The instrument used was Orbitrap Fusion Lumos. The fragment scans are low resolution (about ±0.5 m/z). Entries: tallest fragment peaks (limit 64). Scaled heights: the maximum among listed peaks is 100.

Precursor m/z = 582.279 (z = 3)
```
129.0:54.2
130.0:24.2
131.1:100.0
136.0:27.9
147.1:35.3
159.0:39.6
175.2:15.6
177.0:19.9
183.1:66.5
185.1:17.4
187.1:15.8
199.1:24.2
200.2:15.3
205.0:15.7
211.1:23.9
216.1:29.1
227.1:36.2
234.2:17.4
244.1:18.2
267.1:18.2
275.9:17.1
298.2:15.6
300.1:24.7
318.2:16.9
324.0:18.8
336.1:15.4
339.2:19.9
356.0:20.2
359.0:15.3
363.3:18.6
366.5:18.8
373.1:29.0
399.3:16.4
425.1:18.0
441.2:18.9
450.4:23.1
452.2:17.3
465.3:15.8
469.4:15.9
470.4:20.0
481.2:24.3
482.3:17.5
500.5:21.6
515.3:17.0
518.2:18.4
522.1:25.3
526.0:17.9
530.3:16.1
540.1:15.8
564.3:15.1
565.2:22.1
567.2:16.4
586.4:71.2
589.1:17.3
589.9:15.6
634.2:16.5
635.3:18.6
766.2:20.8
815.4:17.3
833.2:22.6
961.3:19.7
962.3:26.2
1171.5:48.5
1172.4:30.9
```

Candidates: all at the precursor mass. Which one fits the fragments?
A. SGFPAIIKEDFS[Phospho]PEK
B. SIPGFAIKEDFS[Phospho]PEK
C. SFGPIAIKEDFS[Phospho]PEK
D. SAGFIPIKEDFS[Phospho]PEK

SAGFIPIKEDFS[Phospho]PEK, choice D. Match counts for b and y ions: 8 for A, 9 for B, 8 for C and 12 for D.

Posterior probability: 99%
Ions assigned: {"y1-H2O": 129.0, "a2": 131.1, "y1": 147.1, "b2": 159.0, "y3 2+": 187.1, "b3": 216.1, "b4": 363.3, "y3": 373.1, "y8-H3PO4 2+": 481.2, "y4-H2O": 522.1, "y8 2+": 530.3, "y4": 540.1, "y10-H3PO4 2+ or y9 2+": 586.4, "y10 2+": 635.3}